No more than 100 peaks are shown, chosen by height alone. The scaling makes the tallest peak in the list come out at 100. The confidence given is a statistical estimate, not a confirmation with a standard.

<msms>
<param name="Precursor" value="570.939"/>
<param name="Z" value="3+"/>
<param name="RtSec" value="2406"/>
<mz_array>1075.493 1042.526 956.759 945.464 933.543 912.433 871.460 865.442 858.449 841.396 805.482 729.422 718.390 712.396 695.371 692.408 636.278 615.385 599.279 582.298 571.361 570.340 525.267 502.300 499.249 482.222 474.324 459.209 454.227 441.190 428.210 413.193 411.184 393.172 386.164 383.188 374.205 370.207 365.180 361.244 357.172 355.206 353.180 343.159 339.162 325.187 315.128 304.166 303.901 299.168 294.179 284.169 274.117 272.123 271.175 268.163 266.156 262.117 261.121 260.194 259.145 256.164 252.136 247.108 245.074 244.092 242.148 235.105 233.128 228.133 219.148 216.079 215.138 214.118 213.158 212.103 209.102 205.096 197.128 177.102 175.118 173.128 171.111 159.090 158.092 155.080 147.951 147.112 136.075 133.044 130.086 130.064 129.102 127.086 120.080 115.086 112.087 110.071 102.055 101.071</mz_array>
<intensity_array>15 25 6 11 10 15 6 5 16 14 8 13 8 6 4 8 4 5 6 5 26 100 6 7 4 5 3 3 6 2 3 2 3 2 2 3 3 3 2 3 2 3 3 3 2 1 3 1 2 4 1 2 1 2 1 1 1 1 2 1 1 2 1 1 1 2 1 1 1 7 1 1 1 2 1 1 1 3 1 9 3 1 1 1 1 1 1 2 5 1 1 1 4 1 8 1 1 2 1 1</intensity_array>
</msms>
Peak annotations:
147.112	y1+ +K
284.169	y2+ +H
355.206	y3+ +A
599.279	y5+ +ED
841.396	y7+ +LE
912.433	y8+ +A
1075.493	y9+ +Y
205.096	b2+ +GF
262.117	b3+ +G
129.102	y1-H2O+
130.086	y1-NH3+
177.102	a2+
101.071	Imm-Q
102.055	Imm-E
110.071	Imm-H
120.080	Imm-F
136.075	Imm-Y
Proposed peptide: GFGFVQYALEEDAHK, probability 0.99
Mods: none
Elemental formula: C79H111N19O24
Intensity explained: 19%
Backbone bonds with an ion: 9 of 14
Residues whose order the peaks leave open: G1-F2, F4-Q6, L9-E10, E11-D12

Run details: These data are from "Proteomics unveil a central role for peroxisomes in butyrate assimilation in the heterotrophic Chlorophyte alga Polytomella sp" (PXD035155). Species of origin: Polytomella sp. SAG 198.80. Sample conditions: strain: SAG 198.80; material: cells; medium: HAP medium with acetate (1 gC/L); time: exponential growth phase. Protein digestion was performed with trypsin. Data were collected on Q Exactive HF.